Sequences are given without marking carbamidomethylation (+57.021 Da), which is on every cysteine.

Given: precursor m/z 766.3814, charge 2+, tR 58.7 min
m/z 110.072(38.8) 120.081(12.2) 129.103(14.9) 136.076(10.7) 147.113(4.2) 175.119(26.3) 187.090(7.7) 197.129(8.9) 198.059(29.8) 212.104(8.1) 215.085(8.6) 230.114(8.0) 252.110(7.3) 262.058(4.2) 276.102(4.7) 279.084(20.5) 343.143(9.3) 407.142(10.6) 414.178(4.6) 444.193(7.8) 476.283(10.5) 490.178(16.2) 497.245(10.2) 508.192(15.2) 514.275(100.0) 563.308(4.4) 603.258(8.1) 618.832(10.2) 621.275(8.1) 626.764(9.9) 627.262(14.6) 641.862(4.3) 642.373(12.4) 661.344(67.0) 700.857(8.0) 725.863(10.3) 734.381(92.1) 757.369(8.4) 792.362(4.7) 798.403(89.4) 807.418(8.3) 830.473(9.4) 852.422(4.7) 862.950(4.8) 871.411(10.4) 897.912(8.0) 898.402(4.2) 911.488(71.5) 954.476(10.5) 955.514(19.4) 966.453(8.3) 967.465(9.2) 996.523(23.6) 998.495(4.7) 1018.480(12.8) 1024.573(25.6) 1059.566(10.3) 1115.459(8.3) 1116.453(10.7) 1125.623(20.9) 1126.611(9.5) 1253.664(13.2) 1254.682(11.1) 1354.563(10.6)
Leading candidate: MM[Oxidation]QTILHFPQNR, 95%
Mods: oxidation on M2 | Chemical formula: C66H106N20O18S2 | Theoretical neutral mass: 1530.7435 Da | Backbone bonds with an ion: 9 of 11 | Protein match: Nucleolar pre-ribosomal-associated protein 1 (URB1, O60287) | Position in protein: 1602-1613 | Residues whose order the peaks leave open: P9-N11
Assignments: 110.072 imm. H, 120.081 imm. F, 175.119 y1, 212.104 int. QT-H2O, 215.085 b2-CH4SO, 230.114 int. QT, 276.102 int. M[Oxidation]Q, 279.084 b2, 343.143 b3-CH4SO, 407.142 b3, 444.193 b4-CH4SO, 490.178 b4-H2O, 497.245 y4-NH3, 508.192 b4, 514.275 y4, 563.308 y9^2, 603.258 b5-H2O, 618.832 y10-NH3^2, 621.275 b5, 661.344 y5, 700.857 y11^2, 734.381 precursor-CH4SO^2, 757.369 precursor-H2O^2, 798.403 y6, 807.418 b7-CH4SO, 871.411 b7, 911.488 y7, 1018.480 b8, 1024.573 y8, 1125.623 y9, 1253.664 y10

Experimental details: Material from Homo sapiens was analysed. The sample: treatment: SP1 motif DNA; method: label-free; digestion: trypsin and LysC. The proteins had been digested by trypsin. Peptide fragmentation: HCD.